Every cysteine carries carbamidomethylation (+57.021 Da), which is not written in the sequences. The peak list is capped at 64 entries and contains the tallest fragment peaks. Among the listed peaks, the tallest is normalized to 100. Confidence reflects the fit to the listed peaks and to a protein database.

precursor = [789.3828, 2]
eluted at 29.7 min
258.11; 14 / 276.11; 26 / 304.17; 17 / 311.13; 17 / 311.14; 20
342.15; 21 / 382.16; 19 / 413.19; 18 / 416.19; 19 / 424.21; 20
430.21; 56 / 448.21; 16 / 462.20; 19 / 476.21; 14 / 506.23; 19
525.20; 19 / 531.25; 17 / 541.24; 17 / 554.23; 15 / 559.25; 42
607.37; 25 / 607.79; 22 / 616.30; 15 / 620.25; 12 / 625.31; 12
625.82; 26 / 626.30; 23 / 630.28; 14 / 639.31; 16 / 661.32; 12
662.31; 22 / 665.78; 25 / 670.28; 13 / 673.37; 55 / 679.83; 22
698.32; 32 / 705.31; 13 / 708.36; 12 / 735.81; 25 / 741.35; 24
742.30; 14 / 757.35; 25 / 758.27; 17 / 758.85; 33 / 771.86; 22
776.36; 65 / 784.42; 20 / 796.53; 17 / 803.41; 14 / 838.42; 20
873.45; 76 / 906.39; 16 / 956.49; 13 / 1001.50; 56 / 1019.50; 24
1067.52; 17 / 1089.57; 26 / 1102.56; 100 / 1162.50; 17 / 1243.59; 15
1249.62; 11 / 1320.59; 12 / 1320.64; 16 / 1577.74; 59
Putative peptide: EQAFTQAEQELAGR
Assignment confidence: firm
Lower-ranked matches: none in contention
Backbone bonds with an ion: 8 of 13 | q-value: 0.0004 | Protein: Small ribosomal subunit protein mS23 (CHLRE_12g530500v5, A8IW03) | Location: 107-120 | Taxon: Chlamydomonas reinhardtii | Precursor neutral mass: 1576.751 Da | Residues the ladder does not order: E1-Q2, Q9-E10, L11-R14
Peak assignments: 258.11 (b2+), 311.14 (b3-H2O+), 476.21 (b4+), 559.25 (b5-H2O+), 616.30 (y11-H2O++), 625.31 (y11++), 673.37 (y6+), 705.31 (b6+), 776.36 (b7+), 873.45 (y8+), 1001.50 (y9+), 1102.56 (y10+), 1162.50 (b10+), 1249.62 (y11+), 1320.64 (y12+)

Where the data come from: Material from Chlamydomonas reinhardtii was analysed. The sample: material: purified mitochondria; extract: immunoprecipitation eluate. Protease used: trypsin. Instrument used: Q Exactive.